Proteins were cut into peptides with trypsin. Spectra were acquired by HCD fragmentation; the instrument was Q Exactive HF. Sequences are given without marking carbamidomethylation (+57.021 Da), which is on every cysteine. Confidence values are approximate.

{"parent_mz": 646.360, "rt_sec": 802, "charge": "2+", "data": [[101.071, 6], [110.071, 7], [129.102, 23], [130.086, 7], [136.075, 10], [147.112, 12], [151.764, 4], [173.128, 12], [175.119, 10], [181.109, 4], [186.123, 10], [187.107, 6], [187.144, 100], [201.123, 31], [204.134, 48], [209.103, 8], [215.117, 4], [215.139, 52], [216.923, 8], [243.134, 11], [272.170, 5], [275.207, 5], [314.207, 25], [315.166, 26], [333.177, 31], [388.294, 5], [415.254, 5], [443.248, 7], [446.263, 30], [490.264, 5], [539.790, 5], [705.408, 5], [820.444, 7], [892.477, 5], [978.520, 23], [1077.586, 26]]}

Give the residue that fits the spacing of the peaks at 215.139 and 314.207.
That is a gap of 99.068, so it matches valine (V) (residue mass 99.068).

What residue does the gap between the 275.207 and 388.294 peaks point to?
The interval measures 113.087 and matches leucine or isoleucine (L/I), residue mass 113.084.

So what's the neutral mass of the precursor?
From (m/z − 1.00728) × 2 we get 1290.705 Da.

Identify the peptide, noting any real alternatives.
TIVSADSTELKK
Probability: 99%

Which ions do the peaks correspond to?
129.102 y1-H2O, 130.086 y1-NH3, 147.112 y1, 187.107 internal VS, 187.144 a2, 215.139 b2, 243.134 internal EL, 275.207 y2, 314.207 b3, 388.294 y3, 705.408 y6, 820.444 y7, 978.520 y9, 1077.586 y10